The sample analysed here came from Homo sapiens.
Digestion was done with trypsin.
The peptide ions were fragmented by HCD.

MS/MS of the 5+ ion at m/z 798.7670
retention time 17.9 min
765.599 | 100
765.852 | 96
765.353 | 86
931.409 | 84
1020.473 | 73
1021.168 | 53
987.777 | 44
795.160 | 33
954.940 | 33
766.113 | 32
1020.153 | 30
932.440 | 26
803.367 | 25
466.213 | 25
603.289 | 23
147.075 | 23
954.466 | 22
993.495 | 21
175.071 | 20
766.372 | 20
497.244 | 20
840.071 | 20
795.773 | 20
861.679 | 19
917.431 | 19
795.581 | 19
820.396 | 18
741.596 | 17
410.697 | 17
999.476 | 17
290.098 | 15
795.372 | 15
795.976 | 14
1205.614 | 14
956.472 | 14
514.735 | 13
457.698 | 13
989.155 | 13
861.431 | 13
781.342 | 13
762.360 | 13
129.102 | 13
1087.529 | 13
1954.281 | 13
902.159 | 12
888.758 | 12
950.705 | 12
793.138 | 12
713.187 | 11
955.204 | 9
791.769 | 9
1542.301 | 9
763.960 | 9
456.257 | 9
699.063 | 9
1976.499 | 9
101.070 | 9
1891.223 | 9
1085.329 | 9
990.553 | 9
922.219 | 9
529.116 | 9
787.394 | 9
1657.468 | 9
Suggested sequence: SSDEQKQQPPNSFSQQHSETQGAEKPDPESSHSPPR picked at isotope +1 - 85%
Mods: none; Formula: C164H250N52O65; Monoisotopic mass: 3987.7856 Da; Share of listed intensity explained: 28%; Backbone bonds with an ion: 9 of 35; From protein: Ubiquinone biosynthesis protein COQ9, mitochondrial (COQ9, O75208); Taxon: Homo sapiens; Precursor neutral mass: 3988.799 Da (M+1 peak); Order taken from the database: E4-Q7, P10-N11, S12-K25, P26-D27, P28-H32, S33-R36
Fragment assignments: {"101.070": "immonium Q", "147.075": "a2", "175.071": "b2", "290.098": "b3", "456.257": "y4", "457.698": "b8-NH3²⁺", "466.213": "b8²⁺", "497.244": "y9²⁺", "514.735": "b9²⁺", "603.289": "y11²⁺", "795.160": "parent-NH3⁵⁺", "803.367": "b7", "917.431": "y25³⁺", "931.409": "b8", "987.777": "y27³⁺", "1020.153": "y28³⁺"}